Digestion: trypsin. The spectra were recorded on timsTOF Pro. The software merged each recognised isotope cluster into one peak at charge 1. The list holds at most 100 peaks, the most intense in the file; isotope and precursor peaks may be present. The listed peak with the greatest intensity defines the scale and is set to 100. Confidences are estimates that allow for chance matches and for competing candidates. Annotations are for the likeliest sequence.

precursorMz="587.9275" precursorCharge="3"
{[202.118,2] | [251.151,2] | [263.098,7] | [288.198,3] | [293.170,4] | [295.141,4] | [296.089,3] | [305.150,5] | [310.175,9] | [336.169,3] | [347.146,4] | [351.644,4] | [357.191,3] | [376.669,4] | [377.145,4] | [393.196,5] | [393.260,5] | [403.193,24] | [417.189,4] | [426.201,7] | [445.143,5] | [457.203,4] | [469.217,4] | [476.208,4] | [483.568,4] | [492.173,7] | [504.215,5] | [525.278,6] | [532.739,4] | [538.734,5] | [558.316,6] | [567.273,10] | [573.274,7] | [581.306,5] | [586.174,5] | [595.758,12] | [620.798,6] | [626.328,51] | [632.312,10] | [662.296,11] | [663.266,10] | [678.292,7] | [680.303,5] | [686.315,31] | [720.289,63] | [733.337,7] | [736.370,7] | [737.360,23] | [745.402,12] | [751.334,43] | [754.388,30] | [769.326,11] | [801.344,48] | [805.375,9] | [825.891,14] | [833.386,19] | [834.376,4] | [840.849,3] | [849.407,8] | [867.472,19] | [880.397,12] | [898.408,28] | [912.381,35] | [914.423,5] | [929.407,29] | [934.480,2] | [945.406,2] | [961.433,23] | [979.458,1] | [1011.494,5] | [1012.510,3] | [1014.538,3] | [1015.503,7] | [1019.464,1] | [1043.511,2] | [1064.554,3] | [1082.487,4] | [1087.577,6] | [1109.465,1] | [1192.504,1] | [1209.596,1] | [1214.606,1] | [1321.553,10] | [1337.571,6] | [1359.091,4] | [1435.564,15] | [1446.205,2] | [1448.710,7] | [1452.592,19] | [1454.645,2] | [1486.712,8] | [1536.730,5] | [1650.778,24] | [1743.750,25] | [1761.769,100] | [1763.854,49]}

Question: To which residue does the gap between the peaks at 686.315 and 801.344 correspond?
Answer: The match is asparagine (N) with deamidation: gap 115.029, residue mass 115.027.

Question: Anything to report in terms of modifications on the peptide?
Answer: Yes, the peptide has carbamidomethylation on C2 and deamidation on N9.

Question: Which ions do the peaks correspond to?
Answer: 310.175 y2 +YK | 686.315 y5 +NFD | 801.344 y6 +N[Deamidated] | 929.407 y7 +Q | 1486.712 y12 | 663.266 b5 | 720.289 b6 +G | 833.386 b7 +I | 417.189 b7++ | 961.433 b8 +Q | 538.734 b9++ +N[Deamidated] | 595.758 b10++ +N | 1337.571 b11 +F | 1452.592 b12 +D | 912.381 y7-NH3 | 1082.487 y9-NH3 | 351.644 b6-H2O++ | 1435.564 b12-NH3 | 805.375 a7 | 1761.769 precursor | 377.145 int(N[Deamidated]NF) | 492.173 int(N[Deamidated]NFD)

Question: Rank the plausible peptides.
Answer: DC[Carbamidomethyl]HHLGIQN[Deamidated]NFDYK
Confidence: secure

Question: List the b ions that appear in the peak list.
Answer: b5, b6, b7, b8, b9, b10, b11 and b12.